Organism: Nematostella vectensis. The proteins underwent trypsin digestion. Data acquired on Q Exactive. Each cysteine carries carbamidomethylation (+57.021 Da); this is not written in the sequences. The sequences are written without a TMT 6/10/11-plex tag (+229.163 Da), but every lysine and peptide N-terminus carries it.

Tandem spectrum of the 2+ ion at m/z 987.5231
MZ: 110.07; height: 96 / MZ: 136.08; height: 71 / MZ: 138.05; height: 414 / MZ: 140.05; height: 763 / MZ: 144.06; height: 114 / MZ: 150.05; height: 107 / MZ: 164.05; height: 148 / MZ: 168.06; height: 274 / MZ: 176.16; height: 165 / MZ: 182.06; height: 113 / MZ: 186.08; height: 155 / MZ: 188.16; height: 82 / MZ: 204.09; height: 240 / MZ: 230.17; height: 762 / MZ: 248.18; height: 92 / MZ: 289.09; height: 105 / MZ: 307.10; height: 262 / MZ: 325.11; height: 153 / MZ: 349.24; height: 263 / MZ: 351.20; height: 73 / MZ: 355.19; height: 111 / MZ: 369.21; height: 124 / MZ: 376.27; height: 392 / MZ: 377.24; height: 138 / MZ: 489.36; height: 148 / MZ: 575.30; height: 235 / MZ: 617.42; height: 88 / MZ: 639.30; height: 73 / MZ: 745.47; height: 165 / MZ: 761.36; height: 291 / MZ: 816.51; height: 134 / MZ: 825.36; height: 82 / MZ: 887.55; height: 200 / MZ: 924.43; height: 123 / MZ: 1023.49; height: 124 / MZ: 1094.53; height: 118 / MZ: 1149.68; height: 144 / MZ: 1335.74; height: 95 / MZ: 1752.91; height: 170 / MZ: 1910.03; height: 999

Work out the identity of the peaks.
  136.08 imm. Y
  230.17 intact tag
  349.24 a1
  376.27 y1
  377.24 b1
  489.36 y2
  575.30 b3-64
  617.42 y3
  639.30 b3
  745.47 y5
  761.36 b5-64
  816.51 y6
  825.36 b5
  887.55 y7
  924.43 b6-64
  1023.49 b7-64
  1094.53 b8-64
  1149.68 y9
  1335.74 y11

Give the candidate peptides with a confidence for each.
FM[+15.9949]DADYVAAGAQIK (confidence 98%)

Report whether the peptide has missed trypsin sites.
Zero missed sites.

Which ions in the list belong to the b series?
b1, b3 and b5.

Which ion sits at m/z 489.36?
The peak at m/z 489.36 belongs to y2, i.e. the last 2 residues (IK), charge 1+.